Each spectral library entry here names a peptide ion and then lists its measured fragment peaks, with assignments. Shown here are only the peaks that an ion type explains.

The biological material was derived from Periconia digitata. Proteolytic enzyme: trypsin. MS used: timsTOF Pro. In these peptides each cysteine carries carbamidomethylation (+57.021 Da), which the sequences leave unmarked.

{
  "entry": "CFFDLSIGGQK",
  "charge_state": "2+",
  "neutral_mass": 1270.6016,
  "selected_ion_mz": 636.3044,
  "data": [[280.108,193,"a2"],[308.104,203,"b2"],[332.189,57,"y3"],[389.210,187,"y4"],[427.172,42,"a3"],[455.169,96,"b3"],[485.270,34,"y5-NH3"],[570.199,231,"b4"],[589.327,236,"y6"],[627.297,68,"precursor-H2O(2+)"],[683.282,32,"b5"],[702.413,185,"y7"],[752.295,38,"b6-H2O"],[817.436,647,"y8"],[946.484,34,"y9-H2O"],[947.484,64,"y9-NH3"],[964.504,1000,"y9"],[1111.578,97,"y10"],[1271.596,776,"precursor"]]
}
Est. probability: 0.99

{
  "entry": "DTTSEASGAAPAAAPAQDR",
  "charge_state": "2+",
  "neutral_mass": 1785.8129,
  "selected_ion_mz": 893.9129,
  "data": [[516.197,39,"b5-H2O"],[586.286,414,"y5"],[605.235,22,"b6"],[657.327,157,"y6"],[728.361,137,"y7"],[731.271,41,"b8-H2O"],[785.872,56,"y17(2+)"],[802.330,50,"b9-H2O"],[820.326,394,"b9"],[873.356,127,"b10-H2O"],[891.363,655,"b10"],[896.452,1000,"y9"],[967.480,267,"y10"],[1038.522,33,"y11"],[1059.459,81,"b12"],[1095.547,115,"y12"],[1182.585,94,"y13"],[1201.504,120,"b14"],[1469.677,24,"y16"],[1786.802,830,"precursor"]]
}
Est. probability: 0.99

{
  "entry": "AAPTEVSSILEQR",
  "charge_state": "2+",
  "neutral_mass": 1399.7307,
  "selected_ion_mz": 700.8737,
  "data": [[303.173,11,"y2"],[310.136,17,"internal-PTE-H2O"],[328.146,24,"internal-PTE"],[427.214,34,"internal-PTEV"],[432.216,24,"y3"],[452.212,14,"b5-H2O"],[470.221,23,"b5"],[514.246,17,"internal-PTEVS"],[541.292,12,"a6"],[545.299,52,"y4"],[569.287,35,"b6"],[656.321,13,"b7"],[658.382,37,"y5"],[745.416,95,"y6"],[832.447,281,"y7"],[838.426,12,"b9-H2O"],[931.516,163,"y8"],[1060.558,104,"y9"],[1143.596,14,"y10-H2O"],[1161.606,91,"y10"],[1240.647,94,"y11-H2O"],[1258.658,1000,"y11"],[1329.695,57,"y12"],[1400.728,43,"precursor"]]
}
Est. probability: 0.99